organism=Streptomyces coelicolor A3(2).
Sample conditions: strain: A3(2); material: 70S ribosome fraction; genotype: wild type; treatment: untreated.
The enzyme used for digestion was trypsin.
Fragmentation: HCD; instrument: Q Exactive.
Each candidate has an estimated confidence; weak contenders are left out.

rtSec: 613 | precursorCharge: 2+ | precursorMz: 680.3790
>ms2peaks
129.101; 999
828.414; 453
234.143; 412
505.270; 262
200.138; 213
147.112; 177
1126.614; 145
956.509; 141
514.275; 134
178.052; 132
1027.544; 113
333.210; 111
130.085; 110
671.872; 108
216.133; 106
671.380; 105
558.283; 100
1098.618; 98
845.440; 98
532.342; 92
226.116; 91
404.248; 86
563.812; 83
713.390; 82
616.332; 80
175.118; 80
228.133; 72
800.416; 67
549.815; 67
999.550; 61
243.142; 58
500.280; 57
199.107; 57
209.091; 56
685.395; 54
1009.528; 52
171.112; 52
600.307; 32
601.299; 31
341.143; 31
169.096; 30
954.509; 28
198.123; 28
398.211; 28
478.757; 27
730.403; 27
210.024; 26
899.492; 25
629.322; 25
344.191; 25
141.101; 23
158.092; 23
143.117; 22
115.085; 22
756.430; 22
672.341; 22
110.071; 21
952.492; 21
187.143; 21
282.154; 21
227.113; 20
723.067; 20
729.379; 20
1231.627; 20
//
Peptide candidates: {"(+57.02)-VASRELDKAVSK": "65%"}
Matched peaks:
a_1: 129.101
y_1-NH3: 130.085
int. AV-CO: 143.117
y_1: 147.112
int. AV: 171.112
a_2: 200.138
y_2-H2O: 216.133
b_2: 228.133
y_2: 234.143
y_3: 333.210
y_4: 404.248
b_8++: 478.757
b_9-H2O++: 505.270
b_9++: 514.275
y_5: 532.342
b_10++: 563.812
b_5: 600.307
parent-H2O++: 671.380
parent-NH3++: 671.872
a_6: 685.395
b_6: 713.390
a_7: 800.416
b_7: 828.414
b_8: 956.509
a_9: 999.550
b_9-H2O: 1009.528
b_9: 1027.544
a_10: 1098.618
b_10: 1126.614